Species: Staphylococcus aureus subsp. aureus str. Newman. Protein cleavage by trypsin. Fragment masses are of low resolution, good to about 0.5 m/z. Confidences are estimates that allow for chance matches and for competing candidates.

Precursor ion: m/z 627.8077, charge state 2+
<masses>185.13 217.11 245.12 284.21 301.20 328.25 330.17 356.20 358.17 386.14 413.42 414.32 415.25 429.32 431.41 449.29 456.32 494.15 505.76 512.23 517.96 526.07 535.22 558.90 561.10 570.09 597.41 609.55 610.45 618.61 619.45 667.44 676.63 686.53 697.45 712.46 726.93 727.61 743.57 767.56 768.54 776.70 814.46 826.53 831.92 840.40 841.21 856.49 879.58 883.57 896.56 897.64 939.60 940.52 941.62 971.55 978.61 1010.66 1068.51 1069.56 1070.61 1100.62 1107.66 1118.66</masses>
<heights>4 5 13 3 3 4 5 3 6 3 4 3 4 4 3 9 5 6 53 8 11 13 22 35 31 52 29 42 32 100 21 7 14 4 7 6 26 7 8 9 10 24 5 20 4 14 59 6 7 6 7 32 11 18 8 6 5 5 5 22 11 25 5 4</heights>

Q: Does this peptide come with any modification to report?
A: Yes. To be listed: a heavy SILAC label on R7 and a heavy SILAC label on K10.

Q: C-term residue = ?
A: Lysine, i.e. K.

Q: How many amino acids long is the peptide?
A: Residues: 10.

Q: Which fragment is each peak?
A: 217.11 a2, 245.12 b2, 284.21 y2, 330.17 a3, 358.17 b3, 429.32 b4, 431.41 y3, 449.29 y7^2, 505.76 y8^2, 597.41 y4, 618.61 p-18^2, 712.46 y5, 826.53 y6, 879.58 y7-18, 897.64 y7, 971.55 b8, 1010.66 y8, 1100.62 b9

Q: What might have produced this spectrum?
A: DEIANDR[Label:13C(6)15N(4)]FEK[Label:13C(6)15N(2)]
ID confidence: firm

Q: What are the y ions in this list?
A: y2, y3, y4, y5, y6, y7 and y8.

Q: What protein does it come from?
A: Acetyl-coenzyme A carboxylase carboxyl transferase subunit alpha (accA, A6QHN4), residues 296 to 305.

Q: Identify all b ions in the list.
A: b2, b3, b4, b8 and b9.